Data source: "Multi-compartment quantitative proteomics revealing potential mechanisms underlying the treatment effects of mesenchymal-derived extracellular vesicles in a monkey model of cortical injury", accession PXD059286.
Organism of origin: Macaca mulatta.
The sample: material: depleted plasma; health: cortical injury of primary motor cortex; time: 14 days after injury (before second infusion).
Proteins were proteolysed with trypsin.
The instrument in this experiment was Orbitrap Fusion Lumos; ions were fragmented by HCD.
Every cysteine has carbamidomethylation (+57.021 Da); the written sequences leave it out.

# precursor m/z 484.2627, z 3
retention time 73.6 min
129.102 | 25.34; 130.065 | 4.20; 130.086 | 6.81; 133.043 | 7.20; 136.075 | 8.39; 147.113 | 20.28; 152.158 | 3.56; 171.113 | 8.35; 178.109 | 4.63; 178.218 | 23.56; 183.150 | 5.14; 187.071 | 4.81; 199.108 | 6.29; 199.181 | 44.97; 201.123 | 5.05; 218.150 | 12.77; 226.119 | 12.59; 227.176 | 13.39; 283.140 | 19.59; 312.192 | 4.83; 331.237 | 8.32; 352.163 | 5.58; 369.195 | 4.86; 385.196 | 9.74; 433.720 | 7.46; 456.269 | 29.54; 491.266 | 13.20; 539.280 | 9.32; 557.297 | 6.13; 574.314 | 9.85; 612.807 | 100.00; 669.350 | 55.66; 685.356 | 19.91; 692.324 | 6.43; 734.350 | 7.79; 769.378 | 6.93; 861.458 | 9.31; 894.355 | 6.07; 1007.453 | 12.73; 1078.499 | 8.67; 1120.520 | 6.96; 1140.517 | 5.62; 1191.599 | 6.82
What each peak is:
y1 +K 147.113
y2 +A 218.150
y3 +L 331.237
y4 +C 491.266
y9(2+) 539.280
y10(2+) +F 612.807
y11(2+) +L 669.350
b2 +LL 227.176
b7 861.458
y1-H2O 129.102
y1-NH3 130.086
y2-NH3 201.123
a2 199.181
Imm-C(cam) 133.043
First choice: LLFRDDTVCLAK
Estimated probability: 0.99
Modifications: only the fixed ones; Calculated monoisotopic mass: 1449.7650 Da; Matched intensity: 55%; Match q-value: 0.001; Stretches of unproven order: R4-T7